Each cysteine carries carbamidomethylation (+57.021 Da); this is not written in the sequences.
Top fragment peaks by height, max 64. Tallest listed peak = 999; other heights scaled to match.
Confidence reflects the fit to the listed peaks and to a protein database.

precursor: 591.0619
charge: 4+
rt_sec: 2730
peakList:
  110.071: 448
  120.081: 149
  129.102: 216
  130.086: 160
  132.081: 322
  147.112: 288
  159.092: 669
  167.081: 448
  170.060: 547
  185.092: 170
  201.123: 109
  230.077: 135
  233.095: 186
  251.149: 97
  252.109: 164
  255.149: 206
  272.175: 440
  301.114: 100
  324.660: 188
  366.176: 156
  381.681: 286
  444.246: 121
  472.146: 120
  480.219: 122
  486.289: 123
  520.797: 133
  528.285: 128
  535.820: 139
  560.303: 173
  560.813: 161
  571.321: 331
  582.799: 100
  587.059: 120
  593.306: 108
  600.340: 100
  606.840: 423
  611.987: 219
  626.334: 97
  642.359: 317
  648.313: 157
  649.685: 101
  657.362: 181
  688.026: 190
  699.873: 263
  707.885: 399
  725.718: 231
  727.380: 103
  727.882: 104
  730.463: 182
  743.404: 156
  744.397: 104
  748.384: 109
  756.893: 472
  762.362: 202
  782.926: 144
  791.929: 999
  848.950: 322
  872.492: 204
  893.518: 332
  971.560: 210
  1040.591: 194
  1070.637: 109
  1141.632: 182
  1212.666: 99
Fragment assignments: 110.071 -> imm. H | 129.102 -> y1-H2O | 130.086 -> y1-NH3 | 147.112 -> y1 | 159.092 -> imm. W | 251.149 -> internal IH | 252.109 -> internal HN | 272.175 -> a2 | 366.176 -> internal DIH | 381.681 -> b6-NH3 2+ | 480.219 -> internal DIHN | 486.289 -> y9 2+ | 528.285 -> b4 | 535.820 -> y10 2+ | 560.303 -> y5 | 600.340 -> y11 2+ | 611.987 -> y17 3+ | 649.685 -> y18 3+ | 657.362 -> y12 2+ | 688.026 -> y19 3+ | 707.885 -> y13 2+ | 725.718 -> y20 3+ | 743.404 -> y14 2+ | 762.362 -> b6-NH3 | 782.926 -> y15-H2O 2+ | 791.929 -> y15 2+ | 848.950 -> y16 2+ | 872.492 -> y8 | 971.560 -> y9 | 1070.637 -> y10
First choice: WIDIHNPATNEVVGRVPQSTK - very strong, 99%
Modifications: none
Calculated monoisotopic mass: 2360.2237 Da
Explained intensity: 52%
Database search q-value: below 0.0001
Precursor neutral mass: 2360.218 Da
Likely co-fragmented peptide: EMNDAATFYTNRVLK (3+, m/z 591.63): 893.518 -> y7 | 1040.591 -> y8 | 1141.632 -> y9 | 1212.666 -> y10

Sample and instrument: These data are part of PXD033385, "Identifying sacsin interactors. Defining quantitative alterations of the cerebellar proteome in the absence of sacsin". Species in the dataset: Homo sapiens and Mus musculus. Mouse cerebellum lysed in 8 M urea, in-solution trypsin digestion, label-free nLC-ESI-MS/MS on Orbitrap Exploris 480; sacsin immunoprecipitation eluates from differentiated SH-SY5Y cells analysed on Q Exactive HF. Conditions of this sample: strain: C57BL/6; material: cerebellum; genotype: wild type; extract: whole tissue lysate (8 M urea); method: Orbitrap Exploris 480. The proteins were cleaved with trypsin. Peptides were fragmented with HCD.